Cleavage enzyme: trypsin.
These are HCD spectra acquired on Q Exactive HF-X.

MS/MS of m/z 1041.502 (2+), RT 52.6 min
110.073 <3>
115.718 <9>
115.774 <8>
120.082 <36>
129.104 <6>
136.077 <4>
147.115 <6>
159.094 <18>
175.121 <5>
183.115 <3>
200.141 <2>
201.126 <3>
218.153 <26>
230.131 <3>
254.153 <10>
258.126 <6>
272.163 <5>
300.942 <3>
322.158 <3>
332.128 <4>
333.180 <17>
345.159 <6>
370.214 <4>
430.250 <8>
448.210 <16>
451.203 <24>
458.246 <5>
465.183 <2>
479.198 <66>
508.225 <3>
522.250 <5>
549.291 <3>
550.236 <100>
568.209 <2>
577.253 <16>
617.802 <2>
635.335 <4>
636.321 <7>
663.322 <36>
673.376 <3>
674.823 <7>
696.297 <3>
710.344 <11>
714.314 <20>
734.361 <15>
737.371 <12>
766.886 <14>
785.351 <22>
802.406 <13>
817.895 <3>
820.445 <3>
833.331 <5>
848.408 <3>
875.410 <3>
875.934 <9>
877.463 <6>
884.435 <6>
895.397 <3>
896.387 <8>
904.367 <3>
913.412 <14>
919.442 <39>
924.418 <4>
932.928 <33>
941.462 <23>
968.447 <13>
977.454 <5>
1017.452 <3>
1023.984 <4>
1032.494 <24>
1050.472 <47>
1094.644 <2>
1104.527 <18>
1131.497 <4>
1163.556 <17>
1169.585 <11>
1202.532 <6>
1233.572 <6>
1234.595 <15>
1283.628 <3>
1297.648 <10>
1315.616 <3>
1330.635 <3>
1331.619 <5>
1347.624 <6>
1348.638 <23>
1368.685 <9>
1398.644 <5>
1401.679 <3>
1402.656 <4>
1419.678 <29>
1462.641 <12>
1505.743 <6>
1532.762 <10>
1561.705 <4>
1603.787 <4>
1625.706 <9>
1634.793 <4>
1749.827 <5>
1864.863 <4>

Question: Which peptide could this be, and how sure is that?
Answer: (-17.03)-QGYFALANAIHQAHEDDAK 99%

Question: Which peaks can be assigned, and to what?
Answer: 550.236 b5+, 479.198 b4+, 1050.472 y9+, 919.442 b9+, 120.082 imm F, 663.322 b6+, 932.928 b17++, 1419.678 y13+, 218.153 y2+, 451.203 a4+, 1032.494 parent-H2O++, 1348.638 y12+, 785.351 y7+, 714.314 y6+, 333.180 y3+, 1163.556 y10+, 448.210 y4+, 577.253 y5+, 734.361 b7+, 1234.595 y11+, 766.886 y14++, 913.412 y8+, 968.447 b18++, 802.406 y15++, 710.344 y13++, 1169.585 b11+, 1532.762 y14+, 1297.648 b12+, 875.934 y16++, 1368.685 b13+, 896.387 y8-NH3+, 674.823 y12++, 147.115 y1+, 129.104 y1-H2O+, 1505.743 b14+, 1749.827 b16+, 1331.619 y12-NH3+, 924.418 b17-NH3++, 1402.656 y13-NH3+, 136.077 imm Y, 332.128 b3+, 1634.793 b15+, 370.214 internal ALAN, 1603.787 y15+, 895.397 y8-H2O+, 817.895 b15++, 875.410 b16++, 848.408 b8+, 1330.635 y12-H2O+, 696.297 y6-H2O+, 201.126 y2-NH3+, 1401.679 y13-H2O+, 110.073 imm H, 200.141 y2-H2O+, 617.802 y11++
Another precursor seems to contribute: ISAWYDNEYGFTSNM(+15.99)IR [z=2] - 175.121 y1+, 272.163 b3+, 458.246 b4+, 549.291 y4+, 636.321 y5+, 737.371 y6+, 884.435 y7+, 941.462 y8+, 1104.527 y9+, 1233.572 y10+, 1347.624 y11+, 1462.641 y12+, 1625.706 y13+